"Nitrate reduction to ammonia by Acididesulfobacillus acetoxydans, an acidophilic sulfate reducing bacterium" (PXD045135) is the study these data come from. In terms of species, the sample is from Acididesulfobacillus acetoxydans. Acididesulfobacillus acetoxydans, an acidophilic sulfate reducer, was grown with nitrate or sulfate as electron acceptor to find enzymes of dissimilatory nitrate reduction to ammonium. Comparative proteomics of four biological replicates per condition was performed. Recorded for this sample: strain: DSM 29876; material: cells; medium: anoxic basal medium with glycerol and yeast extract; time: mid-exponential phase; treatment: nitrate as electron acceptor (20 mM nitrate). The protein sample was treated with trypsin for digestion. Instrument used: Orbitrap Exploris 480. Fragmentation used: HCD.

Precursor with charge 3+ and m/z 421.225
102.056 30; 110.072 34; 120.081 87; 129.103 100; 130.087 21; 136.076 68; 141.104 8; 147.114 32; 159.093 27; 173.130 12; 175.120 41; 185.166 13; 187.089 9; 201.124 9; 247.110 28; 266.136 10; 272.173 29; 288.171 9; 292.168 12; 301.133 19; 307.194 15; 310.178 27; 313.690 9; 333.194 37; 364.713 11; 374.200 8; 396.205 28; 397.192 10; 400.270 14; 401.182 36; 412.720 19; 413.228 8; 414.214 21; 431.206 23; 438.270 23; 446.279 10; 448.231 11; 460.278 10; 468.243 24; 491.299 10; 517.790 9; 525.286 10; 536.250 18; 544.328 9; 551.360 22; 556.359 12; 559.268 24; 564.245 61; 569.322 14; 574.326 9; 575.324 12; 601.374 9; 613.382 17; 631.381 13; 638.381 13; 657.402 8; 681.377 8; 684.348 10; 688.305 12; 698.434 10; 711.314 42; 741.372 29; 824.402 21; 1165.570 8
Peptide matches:
- DREYFLKYK (confidence 0.99)
Formula: C60H88N14O16
Backbone bonds with an ion: 6 of 8
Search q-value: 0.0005
From protein: Coenzyme A disulfide reductase (DEACI_2851, A0A8S0W420)
Position in protein: 68-76
Measured neutral mass: 1260.653 Da
Stretches of unproven order: D1-E3
Assignments: y1-H2O = 129.103, immonium F = 120.081, immonium Y = 136.076, b4 = 564.245, b5 = 711.314, b3 = 401.182, y1 = 147.114, immonium E = 102.056, y2 = 310.178, b7-NH3 2+ = 468.243, y3 = 438.270, y4 = 551.360, b6 = 824.402, y1-NH3 = 130.087, a4 = 536.250, y2-H2O = 292.168, y5 = 698.434